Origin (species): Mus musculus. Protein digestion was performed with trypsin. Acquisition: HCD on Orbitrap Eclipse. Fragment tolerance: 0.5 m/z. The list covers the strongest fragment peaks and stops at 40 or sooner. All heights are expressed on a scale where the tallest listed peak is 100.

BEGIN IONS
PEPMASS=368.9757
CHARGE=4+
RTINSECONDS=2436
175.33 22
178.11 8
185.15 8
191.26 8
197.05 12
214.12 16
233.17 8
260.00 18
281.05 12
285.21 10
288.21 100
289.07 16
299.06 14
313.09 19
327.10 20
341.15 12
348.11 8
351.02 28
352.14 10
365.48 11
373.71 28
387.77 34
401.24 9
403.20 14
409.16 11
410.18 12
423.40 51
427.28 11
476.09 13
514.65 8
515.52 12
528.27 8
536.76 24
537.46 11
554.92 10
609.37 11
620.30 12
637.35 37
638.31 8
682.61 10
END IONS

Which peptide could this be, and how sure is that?
GRVPQVHALNILR
Reliability: almost certain
Close rivals: -

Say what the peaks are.
b2 = 214.12, a3 = 285.21, y2 = 288.21, b3 = 313.09, b7(2+) or y10(3+) = 387.77, y3 = 401.24, b4 = 410.18, b8(2+) = 423.40, y4 = 515.52, b10(2+) = 536.76, b6 = 637.35, b6+i = 638.31

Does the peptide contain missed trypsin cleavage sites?
1, located after R2.